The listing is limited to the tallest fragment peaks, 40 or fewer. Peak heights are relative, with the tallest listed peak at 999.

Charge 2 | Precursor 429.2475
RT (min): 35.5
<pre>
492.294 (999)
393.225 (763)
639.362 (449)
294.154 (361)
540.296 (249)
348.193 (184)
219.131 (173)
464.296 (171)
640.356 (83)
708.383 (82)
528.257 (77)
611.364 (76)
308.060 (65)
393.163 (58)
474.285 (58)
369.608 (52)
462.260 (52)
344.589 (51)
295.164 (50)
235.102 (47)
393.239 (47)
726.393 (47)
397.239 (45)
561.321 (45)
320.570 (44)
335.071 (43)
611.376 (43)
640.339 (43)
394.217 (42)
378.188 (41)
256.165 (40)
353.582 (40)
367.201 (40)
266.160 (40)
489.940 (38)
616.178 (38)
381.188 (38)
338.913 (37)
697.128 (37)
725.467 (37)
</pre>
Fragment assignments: y2 219.131, b3 294.154, b4 393.225, b5 492.294, b6 639.362, b7 726.393, y3-H2O 348.193, b5-H2O 474.285, b7-H2O 708.383, a3 266.160, a5 464.296, a6 611.364, internal GVV 256.165
Possible identities:
  HGVVVFSL (confidence 0.99)
Modifications: none; Elemental formula: C41H64N10O10; Explained intensity: 70%; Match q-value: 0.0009; Precursor neutral mass: 856.480 Da

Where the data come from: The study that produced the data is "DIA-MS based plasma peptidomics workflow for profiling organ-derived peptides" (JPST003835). The sample under study is from Mus musculus. Experimental condition: material: plasma; extract: endogenous peptide extract. These peptides were analyzed without prior protease digestion. Mass spectrometer: timsTOF HT.